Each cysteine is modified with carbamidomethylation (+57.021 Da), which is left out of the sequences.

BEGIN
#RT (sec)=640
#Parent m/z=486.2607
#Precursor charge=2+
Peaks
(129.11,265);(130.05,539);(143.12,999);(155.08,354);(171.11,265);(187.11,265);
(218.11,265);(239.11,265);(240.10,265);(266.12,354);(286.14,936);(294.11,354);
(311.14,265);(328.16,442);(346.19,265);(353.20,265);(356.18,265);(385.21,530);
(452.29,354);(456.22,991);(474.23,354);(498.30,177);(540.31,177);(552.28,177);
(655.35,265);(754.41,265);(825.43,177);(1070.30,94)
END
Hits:
* GLDVIQQAQ (confidence 98%)
Mods: none | Formula: C41H70N12O15 | Theoretical neutral mass: 970.5084 Da | Share of listed intensity explained: 57% | Bond coverage: 5 of 8 | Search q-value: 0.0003
What each peak is: y(2) at 218.11, y(4) at 474.23, b(2) at 171.11, b(3) at 286.14, b(4) at 385.21, b(5) at 498.30, b(7) at 754.41, y(1)-NH3 at 130.05, y(3)-H2O at 328.16, y(4)-H2O at 456.22, a(2) at 143.12

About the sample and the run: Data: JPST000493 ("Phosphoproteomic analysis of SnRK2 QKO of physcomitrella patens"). The sample: organism: Physcomitrella patens. Protease used: trypsin. Spectra were acquired on TripleTOF 5600.